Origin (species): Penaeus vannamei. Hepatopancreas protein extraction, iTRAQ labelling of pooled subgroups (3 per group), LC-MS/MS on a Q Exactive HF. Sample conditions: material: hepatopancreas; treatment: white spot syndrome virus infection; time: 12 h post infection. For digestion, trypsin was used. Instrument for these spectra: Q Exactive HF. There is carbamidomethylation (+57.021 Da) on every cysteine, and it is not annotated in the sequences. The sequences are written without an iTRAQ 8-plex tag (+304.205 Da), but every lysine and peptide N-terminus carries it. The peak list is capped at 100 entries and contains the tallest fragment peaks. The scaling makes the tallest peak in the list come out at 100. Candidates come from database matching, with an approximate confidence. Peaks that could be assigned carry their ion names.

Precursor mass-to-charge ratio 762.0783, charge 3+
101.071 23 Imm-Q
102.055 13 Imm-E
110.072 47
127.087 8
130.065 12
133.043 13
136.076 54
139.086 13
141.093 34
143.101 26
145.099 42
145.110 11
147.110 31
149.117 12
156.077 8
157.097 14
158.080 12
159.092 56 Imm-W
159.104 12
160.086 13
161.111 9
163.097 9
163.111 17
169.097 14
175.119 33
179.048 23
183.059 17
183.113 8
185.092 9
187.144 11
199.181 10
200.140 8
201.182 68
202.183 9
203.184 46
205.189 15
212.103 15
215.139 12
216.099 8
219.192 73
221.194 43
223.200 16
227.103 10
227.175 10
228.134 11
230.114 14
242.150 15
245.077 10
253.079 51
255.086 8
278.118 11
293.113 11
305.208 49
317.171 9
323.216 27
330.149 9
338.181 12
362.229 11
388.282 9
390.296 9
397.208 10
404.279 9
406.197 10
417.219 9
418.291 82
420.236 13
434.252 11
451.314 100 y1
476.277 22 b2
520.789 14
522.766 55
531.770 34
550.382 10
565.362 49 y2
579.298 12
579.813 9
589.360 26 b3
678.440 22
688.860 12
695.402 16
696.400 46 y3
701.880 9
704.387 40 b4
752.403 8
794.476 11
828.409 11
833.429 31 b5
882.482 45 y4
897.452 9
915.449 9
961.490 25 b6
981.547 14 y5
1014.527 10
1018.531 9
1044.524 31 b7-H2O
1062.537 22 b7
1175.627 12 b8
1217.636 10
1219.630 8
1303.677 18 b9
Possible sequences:
  GNIDEQTLQVWMNK (near certain)
Elemental formula: C86[13C]14H162N26[15N]2O30S
Calculated mass: 2283.2143 Da
Error: -0.5 ppm
Share of listed intensity explained: 27%
Bond coverage: 12 of 13
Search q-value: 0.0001
Stretches of unproven order: G1-N2